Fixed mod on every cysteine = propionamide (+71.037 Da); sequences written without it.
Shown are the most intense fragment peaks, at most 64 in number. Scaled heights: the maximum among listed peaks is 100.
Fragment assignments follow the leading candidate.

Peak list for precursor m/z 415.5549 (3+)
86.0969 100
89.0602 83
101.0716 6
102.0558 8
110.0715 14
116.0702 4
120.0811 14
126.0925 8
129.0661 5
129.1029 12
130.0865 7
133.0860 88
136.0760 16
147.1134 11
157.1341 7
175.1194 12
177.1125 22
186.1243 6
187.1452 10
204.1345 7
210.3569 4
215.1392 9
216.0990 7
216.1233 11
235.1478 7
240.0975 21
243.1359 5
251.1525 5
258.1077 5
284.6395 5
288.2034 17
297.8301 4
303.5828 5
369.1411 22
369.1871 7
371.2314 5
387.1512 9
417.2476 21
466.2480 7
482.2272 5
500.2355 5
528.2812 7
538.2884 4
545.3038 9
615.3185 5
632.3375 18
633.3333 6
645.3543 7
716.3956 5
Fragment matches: 175.1194: y_1; 288.2034: y_2; 417.2476: y_3; 545.3038: y_4; 632.3375: y_5; 258.1077: b_2; 387.1512: b_3; 500.2355: b_4; 528.2812: y_4-NH3; 240.0975: b_2-H2O; 369.1411: b_3-H2O; 482.2272: b_4-H2O; 102.0558: a_1; 86.0969: immonium L/I; 101.0716: immonium Q
Top candidate: EQELLSQELR
Certainty: 99%
PTMs: none | Elemental formula: C52H89N15O20 | Mass error: +1.6 ppm | Matched intensity: 39% | Cleavages seen: 8 of 9 | Source protein: Hydroxyproline dehydrogenase (PRODH2, A6QQ74) | Location: 439-448 | Organism: Bos taurus | Order not fixed by the main ion series: E1-Q2

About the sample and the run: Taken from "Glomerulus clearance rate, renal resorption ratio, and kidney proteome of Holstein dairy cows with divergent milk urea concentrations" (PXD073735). Sample species: Bos taurus. Experimental condition: strain: German Holstein; material: kidney cortex and medulla; medium: total mixed ration, 15% crude protein. Proteins were digested with trypsin. Instrument: Q Exactive HF.